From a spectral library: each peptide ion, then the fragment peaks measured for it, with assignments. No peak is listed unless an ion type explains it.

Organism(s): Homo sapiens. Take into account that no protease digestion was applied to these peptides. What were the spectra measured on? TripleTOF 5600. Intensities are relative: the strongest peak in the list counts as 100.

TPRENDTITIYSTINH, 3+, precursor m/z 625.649
1141.601 : 17.6 b_10
1028.503 : 33.9 b_9
1010.482 : 35.0 b_9-H2O
948.488 : 43.5 y_8
927.451 : 34.9 b_8
899.469 : 16.1 a_8
847.419 : 14.9 y_7
814.370 : 86.0 b_7
796.362 : 40.5 b_7-H2O
734.341 : 100.0 y_6
717.311 : 12.5 y_6-NH3
716.333 : 13.3 y_6-H2O
713.326 : 37.4 b_6
695.314 : 11.3 b_6-H2O
571.293 : 70.2 y_5
562.292 : 17.3 b_10-H2O 2+
553.274 : 13.8 y_5-H2O
505.754 : 34.8 b_9-H2O 2+
484.251 : 16.8 b_4
407.698 : 11.2 b_7 2+
383.210 : 11.1 y_3
270.119 : 48.2 y_2
253.087 : 28.1 y_2-NH3
215.137 : 21.4 internal TI
187.144 : 28.1 internal TI-CO
156.073 : 14.8 y_1
110.071 : 24.5 imm. H
Confidence: almost certain, 99%

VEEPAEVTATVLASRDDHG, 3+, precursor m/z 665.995
1620.780 : 11.3 y_16-H2O
1470.723 : 7.1 y_14
1341.673 : 48.4 y_13
1323.664 : 6.3 y_13-H2O
1243.597 : 7.5 y_12 M+1
1242.609 : 58.2 y_12
1224.629 : 8.2 y_12-H2O
1141.551 : 34.1 y_11
1070.535 : 44.9 y_10
1052.522 : 6.4 y_10-H2O
969.481 : 30.7 y_9
884.433 : 46.7 y_17 2+
875.422 : 19.3 y_17-H2O 2+
870.412 : 62.0 y_8
819.912 : 95.1 y_16 2+
771.379 : 16.7 y_15 2+
757.319 : 45.6 y_7
735.869 : 10.8 y_14 2+
686.275 : 15.7 y_6
621.808 : 22.9 y_12 2+
571.281 : 6.2 y_11 2+
546.942 : 21.3 y_16 3+
526.248 : 6.1 b_5
498.248 : 6.1 a_5
397.206 : 17.7 internal PAEV
358.158 : 29.3 b_3
298.138 : 49.9 internal EPA
259.090 : 11.0 internal EE
241.079 : 8.8 internal EE-H2O
229.116 : 100.0 b_2
213.095 : 10.3 y_2
201.121 : 80.2 a_2
201.084 : 12.3 internal AE
169.094 : 13.5 internal PA
141.101 : 9.1 internal PA-CO
102.055 : 10.2 imm. E
Confidence: almost certain, 99%

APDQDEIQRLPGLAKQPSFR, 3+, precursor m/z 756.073
2195.222 : 46.3 y_19
2098.201 : 18.0 y_18
2080.101 : 21.3 y_18-H2O
1965.079 : 18.4 y_17-H2O
1855.094 : 40.1 y_16
1740.004 : 50.7 y_15
1610.946 : 31.6 y_14
1497.889 : 37.4 y_13
1369.820 : 13.7 y_12
1213.746 : 13.4 y_11
1166.609 : 15.0 b_10
1100.612 : 100.0 y_10
1053.492 : 16.9 b_9
1003.569 : 23.8 y_9
983.527 : 17.8 y_17-NH3 2+
928.025 : 14.0 y_16 2+
833.468 : 13.8 y_7
762.429 : 13.3 y_6
749.418 : 15.5 y_13 2+
732.387 : 24.9 y_19 3+
634.336 : 14.7 y_5
617.303 : 17.4 y_5-NH3
506.272 : 30.8 y_4
489.236 : 13.8 y_4-NH3
284.127 : 13.3 b_3
141.102 : 16.2 a_2
Confidence: almost certain, 99%

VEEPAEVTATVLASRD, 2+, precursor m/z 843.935
1458.769 : 22.8 y_14
1329.693 : 64.1 y_13
1232.671 : 33.7 y_12
1161.612 : 40.0 y_11
1032.577 : 74.2 y_10
933.498 : 100.0 y_9
832.450 : 27.3 y_8
761.416 : 24.8 y_7
665.363 : 36.2 y_13 2+
660.357 : 22.7 y_6
655.291 : 26.3 b_6
561.297 : 50.9 y_5
498.252 : 20.0 internal PAEVT
448.219 : 26.7 y_4
397.202 : 19.2 internal PAEV
377.182 : 26.0 y_3
358.159 : 28.3 b_3
298.137 : 73.2 internal EPA
229.112 : 97.2 b_2
201.118 : 41.6 a_2
Confidence: almost certain, 99%

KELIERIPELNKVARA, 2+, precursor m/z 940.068
1790.061 : 83.3 b_15
1562.973 : 19.7 b_13
1491.881 : 30.3 y_13-NH3
1463.899 : 19.0 b_12
1378.803 : 29.3 y_12-NH3
1335.772 : 56.4 b_11
1307.765 : 18.6 a_11
1221.714 : 24.9 b_10
1110.673 : 53.7 y_10
1108.634 : 68.4 b_9
1080.651 : 20.1 a_9
997.580 : 96.1 y_9
980.557 : 21.2 y_9-NH3
931.553 : 100.0 p-NH3 2+
882.542 : 21.4 b_7
865.505 : 26.7 b_7-NH3
811.486 : 63.6 y_14 2+
773.466 : 18.8 b_13-NH3 2+
771.479 : 20.8 y_7
769.462 : 67.5 b_6
752.421 : 30.1 b_6-NH3
633.878 : 24.7 y_11 2+
371.231 : 17.7 b_3
Confidence: almost certain, 99%